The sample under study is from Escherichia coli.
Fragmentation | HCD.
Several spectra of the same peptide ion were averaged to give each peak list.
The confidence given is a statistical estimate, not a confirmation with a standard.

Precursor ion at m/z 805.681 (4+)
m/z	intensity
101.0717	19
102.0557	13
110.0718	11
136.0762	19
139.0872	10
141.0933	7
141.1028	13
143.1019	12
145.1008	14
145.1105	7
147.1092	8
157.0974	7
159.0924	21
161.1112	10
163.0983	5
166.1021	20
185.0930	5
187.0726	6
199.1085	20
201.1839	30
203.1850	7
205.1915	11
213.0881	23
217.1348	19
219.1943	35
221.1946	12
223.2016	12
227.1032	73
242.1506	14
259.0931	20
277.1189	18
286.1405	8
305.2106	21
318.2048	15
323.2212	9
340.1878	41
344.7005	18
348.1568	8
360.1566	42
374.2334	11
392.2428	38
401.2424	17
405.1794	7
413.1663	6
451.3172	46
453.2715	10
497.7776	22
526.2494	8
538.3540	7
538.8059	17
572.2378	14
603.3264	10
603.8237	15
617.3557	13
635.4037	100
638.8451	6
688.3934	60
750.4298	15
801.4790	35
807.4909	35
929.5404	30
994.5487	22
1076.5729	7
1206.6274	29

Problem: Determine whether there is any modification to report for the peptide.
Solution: Yes (an iTRAQ 8-plex tag on the N-terminus and an iTRAQ 8-plex tag on K25).

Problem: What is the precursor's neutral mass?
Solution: That works out to 3218.695 Da: (m/z − 1.00728) × 4.

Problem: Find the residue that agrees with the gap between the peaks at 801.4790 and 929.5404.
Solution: The spacing comes out at 128.0614. That corresponds to glutamine (Q), residue mass 128.0586.

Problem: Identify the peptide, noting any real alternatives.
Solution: (+304.21)-SPAGAIQFEAVDAPEIIPDPFDPSK(+304.21)
How sure: 99%
Other candidates: n/a

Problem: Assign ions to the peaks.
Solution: 451.3172 y1; 538.3540 y2; 635.4037 y3; 318.2048 y3^2; 750.4298 y4; 994.5487 y6; 497.7776 y6^2; 1206.6274 y8; 603.8237 y8^2; 392.2428 b1; 617.3557 b4; 688.3934 b5; 801.4790 b6; 929.5404 b7; 242.1506 int GAI; 286.1405 int AVD; 340.1878 int PEI; 348.1568 int FEA; 360.1566 int DPF; 405.1794 int QFE; 413.1663 int DAPE; 453.2715 int PEII; 572.2378 int PDPFD; 101.0717 imm. Q; 102.0557 imm. E; 305.2106 tag ion

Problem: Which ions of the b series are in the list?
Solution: b1, b4, b5, b6 and b7.

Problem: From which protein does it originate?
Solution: Catalase-peroxidase (katG, P13029), residues 343 to 367.

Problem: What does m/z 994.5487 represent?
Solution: The m/z 994.5487 peak is y6, meaning the last 6 residues (PFDPSK), charge 1+.

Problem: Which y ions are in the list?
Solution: y1, y2, y3, y4, y6 and y8.